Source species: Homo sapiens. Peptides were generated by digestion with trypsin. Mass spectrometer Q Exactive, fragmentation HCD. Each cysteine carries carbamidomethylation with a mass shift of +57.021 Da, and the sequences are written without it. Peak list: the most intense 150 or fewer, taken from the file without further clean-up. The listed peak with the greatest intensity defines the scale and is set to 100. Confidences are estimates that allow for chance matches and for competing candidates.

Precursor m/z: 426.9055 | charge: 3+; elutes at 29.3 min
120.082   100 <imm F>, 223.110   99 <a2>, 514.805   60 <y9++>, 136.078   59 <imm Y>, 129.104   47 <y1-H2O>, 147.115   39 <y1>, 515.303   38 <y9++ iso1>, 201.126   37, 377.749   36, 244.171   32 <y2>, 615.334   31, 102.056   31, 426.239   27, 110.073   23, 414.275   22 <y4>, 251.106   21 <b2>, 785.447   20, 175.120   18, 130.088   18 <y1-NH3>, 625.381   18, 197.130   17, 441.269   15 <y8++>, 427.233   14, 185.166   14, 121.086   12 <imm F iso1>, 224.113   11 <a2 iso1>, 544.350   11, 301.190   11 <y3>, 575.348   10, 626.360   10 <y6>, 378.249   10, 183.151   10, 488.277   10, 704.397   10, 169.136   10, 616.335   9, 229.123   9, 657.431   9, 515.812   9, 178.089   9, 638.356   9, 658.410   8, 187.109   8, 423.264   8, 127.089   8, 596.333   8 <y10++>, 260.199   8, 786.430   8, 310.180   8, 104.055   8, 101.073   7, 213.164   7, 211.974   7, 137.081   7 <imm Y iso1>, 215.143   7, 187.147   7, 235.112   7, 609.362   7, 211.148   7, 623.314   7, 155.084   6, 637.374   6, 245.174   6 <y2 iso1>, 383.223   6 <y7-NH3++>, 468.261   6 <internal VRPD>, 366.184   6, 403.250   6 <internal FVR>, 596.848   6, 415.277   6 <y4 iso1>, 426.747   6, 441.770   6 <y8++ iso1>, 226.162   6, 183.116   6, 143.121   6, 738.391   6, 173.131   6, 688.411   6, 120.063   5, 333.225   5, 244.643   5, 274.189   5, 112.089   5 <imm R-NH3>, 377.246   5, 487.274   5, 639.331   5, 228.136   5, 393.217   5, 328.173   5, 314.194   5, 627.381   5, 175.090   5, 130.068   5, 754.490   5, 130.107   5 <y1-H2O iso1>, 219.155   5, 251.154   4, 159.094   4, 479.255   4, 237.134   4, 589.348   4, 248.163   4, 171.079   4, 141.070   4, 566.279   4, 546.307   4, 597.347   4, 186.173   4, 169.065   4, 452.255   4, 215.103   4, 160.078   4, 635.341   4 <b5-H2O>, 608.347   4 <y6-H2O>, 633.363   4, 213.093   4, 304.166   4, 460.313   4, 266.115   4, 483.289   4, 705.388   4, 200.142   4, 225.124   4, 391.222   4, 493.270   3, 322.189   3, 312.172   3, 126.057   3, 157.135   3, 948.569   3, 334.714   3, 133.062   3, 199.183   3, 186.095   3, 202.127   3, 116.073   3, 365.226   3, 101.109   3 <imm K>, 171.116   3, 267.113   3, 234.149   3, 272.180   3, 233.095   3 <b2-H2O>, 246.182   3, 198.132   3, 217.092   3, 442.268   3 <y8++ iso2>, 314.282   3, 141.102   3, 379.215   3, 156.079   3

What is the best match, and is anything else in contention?
SYFVRPDLGPK, 99%

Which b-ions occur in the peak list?
b2.